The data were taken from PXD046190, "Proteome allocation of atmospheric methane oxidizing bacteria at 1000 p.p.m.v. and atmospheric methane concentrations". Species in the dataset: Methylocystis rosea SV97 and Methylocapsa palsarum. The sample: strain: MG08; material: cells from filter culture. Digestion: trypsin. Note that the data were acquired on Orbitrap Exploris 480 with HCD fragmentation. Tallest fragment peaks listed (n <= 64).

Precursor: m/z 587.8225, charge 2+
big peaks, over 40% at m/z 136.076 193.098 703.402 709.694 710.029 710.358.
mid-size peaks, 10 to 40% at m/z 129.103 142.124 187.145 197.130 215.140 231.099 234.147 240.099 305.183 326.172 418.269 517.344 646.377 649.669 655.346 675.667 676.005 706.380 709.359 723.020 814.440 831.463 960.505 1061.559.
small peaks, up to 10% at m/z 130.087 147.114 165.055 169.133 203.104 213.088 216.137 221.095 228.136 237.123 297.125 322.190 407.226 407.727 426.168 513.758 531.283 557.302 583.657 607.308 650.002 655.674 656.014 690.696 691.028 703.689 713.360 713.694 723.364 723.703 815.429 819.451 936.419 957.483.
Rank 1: LTEQGEVIASK
Match probability: 99%
Competing matches: none
Modified residues: none
Formula: C50H87N13O19
Error: +5.4 ppm
Intensity explained: 33%
Backbone bonds with an ion: 9 of 10
Source protein: Phosphoenolpyruvate carboxylase (ppc, A0A1I3YDT7)
Protein positions: 663-673
Protein's organism: Methylocapsa palsarum
Observed mass: 1173.630 Da
Order taken from the database: E6-V7
Peak assignments: 147.114 -> y1, 234.147 -> y2, 305.183 -> y3, 418.269 -> y4, 646.377 -> y6, 703.402 -> y7, 831.463 -> y8, 960.505 -> y9, 1061.559 -> y10, 531.283 -> y10^2, 215.140 -> b2, 129.103 -> y1-H2O, 130.087 -> y1-NH3, 216.137 -> y2-H2O, 814.440 -> y8-NH3, 407.226 -> y8-H2O^2, 197.130 -> b2-H2O, 326.172 -> b3-H2O, 187.145 -> a2